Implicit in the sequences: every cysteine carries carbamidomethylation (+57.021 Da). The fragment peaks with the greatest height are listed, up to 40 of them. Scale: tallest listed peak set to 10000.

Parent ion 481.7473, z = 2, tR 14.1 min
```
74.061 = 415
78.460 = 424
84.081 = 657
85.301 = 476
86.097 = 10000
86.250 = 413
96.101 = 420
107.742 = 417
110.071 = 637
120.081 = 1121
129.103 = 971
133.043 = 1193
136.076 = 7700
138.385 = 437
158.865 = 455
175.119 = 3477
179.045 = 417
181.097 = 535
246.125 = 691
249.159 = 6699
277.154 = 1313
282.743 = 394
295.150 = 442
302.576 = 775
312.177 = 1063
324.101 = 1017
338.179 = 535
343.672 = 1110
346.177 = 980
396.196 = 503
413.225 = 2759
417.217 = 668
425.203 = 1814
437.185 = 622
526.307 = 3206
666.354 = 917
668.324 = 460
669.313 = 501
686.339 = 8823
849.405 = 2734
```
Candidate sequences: {"IYCITHR": "99%"}
Modifications: only the fixed ones
Formula: C42H67N13O11S
Monoisotopic mass: 961.4804 Da
Bond coverage: 6 of 6
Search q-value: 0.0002
Residues the ladder does not order: none
Annotation:
- 175.12: y(1)
- 312.18: y(2)
- 413.23: y(3)
- 526.31: y(4)
- 686.34: y(5)
- 343.67: y(5)++
- 849.41: y(6)
- 425.20: y(6)++
- 277.15: b(2)
- 437.19: b(3)
- 295.15: y(2)-NH3
- 396.20: y(3)-NH3
- 668.32: y(5)-H2O
- 669.31: y(5)-NH3
- 249.16: a(2)
- 324.10: int(YC)
- 74.06: imm. T
- 86.10: imm. L/I
- 110.07: imm. H
- 133.04: imm. C(cam)
- 136.08: imm. Y

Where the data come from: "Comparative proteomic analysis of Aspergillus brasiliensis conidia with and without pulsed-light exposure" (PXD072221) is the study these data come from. Derived from Aspergillus brasiliensis CBS 101740. Sample details: strain: CBS 101740; material: conidia; treatment: pulsed light; dose: 1.24 J/cm2. The protein sample was treated with trypsin for digestion. MS used: Q Exactive HF.